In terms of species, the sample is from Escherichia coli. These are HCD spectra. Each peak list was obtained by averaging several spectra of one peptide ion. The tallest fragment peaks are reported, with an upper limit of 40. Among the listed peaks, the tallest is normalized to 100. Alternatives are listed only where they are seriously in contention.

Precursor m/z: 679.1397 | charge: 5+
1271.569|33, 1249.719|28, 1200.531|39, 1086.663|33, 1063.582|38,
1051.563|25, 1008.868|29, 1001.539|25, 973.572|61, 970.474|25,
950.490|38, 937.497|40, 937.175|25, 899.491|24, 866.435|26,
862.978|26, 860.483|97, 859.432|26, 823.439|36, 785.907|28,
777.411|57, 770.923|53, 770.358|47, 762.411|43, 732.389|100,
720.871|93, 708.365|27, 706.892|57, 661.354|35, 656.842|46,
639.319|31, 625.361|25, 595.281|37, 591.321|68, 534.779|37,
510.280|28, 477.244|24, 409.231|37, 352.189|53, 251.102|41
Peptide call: YSDGSAN(+0.98)N(+0.98)LTHKTFEAIQYYLLKASNELAK, 90%
PTMs: deamidation on N7 and deamidation on N8
Formula: C152H231N37O51
Explained intensity: 42%
Source protein: Ribonucleoside-diphosphate reductase 1 subunit alpha (nrdA, P00452)
Species: Escherichia coli
Order not fixed by the main ion series: Y1-S2, D3-N7, N8-L9, T10-K12, T13-E15, A16-I17, S25-K30
Peak assignments:
y6 661.354
y7 732.389
y8 860.483
y9 973.572
y10 1086.663
y11 1249.719
y11²⁺ 625.361
y12²⁺ 706.892
y13²⁺ 770.923
y15²⁺ 862.978
y18²⁺ 1051.563
y21³⁺ 823.439
y23³⁺ 899.491
b2 251.102
y13-NH3²⁺ 762.411